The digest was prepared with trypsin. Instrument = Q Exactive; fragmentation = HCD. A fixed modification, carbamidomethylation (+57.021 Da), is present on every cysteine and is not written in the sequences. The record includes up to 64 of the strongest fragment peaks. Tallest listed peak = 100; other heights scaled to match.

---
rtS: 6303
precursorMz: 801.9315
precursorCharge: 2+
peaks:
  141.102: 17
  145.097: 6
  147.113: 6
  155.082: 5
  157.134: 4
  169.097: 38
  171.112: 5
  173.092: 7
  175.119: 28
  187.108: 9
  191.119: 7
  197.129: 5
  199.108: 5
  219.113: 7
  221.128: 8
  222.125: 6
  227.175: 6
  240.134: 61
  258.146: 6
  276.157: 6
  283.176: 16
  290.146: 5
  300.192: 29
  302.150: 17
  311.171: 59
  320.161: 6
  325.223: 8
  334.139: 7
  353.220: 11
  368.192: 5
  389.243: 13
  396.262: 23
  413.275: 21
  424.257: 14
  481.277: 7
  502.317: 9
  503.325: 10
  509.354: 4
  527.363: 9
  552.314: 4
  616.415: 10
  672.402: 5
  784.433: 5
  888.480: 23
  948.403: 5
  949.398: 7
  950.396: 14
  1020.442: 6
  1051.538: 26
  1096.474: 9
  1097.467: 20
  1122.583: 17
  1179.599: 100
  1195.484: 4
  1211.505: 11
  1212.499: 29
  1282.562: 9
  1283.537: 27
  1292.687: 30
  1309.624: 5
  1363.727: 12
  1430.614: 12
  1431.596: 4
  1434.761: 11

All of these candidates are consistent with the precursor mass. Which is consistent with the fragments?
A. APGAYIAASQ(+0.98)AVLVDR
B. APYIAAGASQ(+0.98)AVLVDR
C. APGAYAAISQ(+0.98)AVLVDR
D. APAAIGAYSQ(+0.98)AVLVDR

D fits best. A count of matched b and y ions gives 6 for A, 6 for B, 6 for C and 16 for D.

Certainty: probable
Peak assignments: y1 = 175.119, y2 = 290.146, y6 = 672.402, y8 = 888.480, y9 = 1051.538, y10 = 1122.583, y11 = 1179.599, y12 = 1292.687, y13 = 1363.727, y14 = 1434.761, b2 = 169.097, b3 = 240.134, b4 = 311.171, b5 = 424.257, b6 = 481.277, b7 = 552.314, b3-H2O = 222.125, a2 = 141.102, a4 = 283.176, a5 = 396.262, int. IG = 171.112, int. PAAI = 353.220